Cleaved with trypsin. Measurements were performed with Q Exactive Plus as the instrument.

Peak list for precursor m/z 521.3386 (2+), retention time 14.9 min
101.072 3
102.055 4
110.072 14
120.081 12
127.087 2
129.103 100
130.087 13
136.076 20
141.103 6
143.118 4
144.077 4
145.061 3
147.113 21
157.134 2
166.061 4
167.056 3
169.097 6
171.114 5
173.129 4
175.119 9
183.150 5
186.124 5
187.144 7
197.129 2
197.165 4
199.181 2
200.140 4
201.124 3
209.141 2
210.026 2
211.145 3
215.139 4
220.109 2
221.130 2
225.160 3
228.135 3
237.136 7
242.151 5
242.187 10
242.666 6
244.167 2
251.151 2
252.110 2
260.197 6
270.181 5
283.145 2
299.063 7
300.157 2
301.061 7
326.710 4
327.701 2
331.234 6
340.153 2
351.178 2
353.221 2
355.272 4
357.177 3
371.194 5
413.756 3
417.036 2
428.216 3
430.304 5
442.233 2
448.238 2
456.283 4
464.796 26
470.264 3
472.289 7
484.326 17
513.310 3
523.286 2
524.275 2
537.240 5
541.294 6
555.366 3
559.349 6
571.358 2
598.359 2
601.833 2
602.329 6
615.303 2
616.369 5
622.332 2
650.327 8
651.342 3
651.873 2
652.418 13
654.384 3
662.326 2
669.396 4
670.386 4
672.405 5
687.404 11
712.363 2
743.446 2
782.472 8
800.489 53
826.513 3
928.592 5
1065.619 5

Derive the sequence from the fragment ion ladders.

Since the precursor at m/z 521.3386 has charge 2+, its neutral mass is 1040.663 Da.

y ladder as read from the C-terminus, with water plus a proton (19.018) as the base:
y1 147.113: +128.095 = K
y2 260.197: +113.084 = L/I
y3 331.234: +71.037 = A
y4 430.304: +99.070 = V
y5 559.349: +129.045 = E
y6 687.404: +128.055 = Q
y7 800.489: +113.085 = L/I
y8 928.592: +128.103 = K
Delta (MH+ - last y): 113.08 = L/I

b fragments, read from the N-terminus, starting with one proton (1.007):
b2 242.187: +241.180 = a mass that would fit K + L/I
b3 355.272: +113.085 = L/I
b(n) 782.472: +427.200 = a gap that this step does not resolve
Subtracting water and the last b ion from MH+: 241.19 = a mass that would fit K + L/I

It matches IKLQEVAIK, which is 1040.659 Da by calculation. These steps cannot tell L from I.

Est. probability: 99%
Assignments: y1 147.113, y2 260.197, y3 331.234, y4 430.304, y5 559.349, y6 687.404, y7 800.489, y8 928.592, y8(2+) 464.796, b2 242.187, b3 355.272, b7 782.472, y1-18 129.103, y1-17 130.087, y6-18 669.396, y8-17(2+) 456.283, b2-17 225.160, int. EVA 300.157, int. QEV 357.177, int. LQE 371.194, int. QEVA 428.216, int. LQEV 470.264, Q immonium 101.072, E immonium 102.055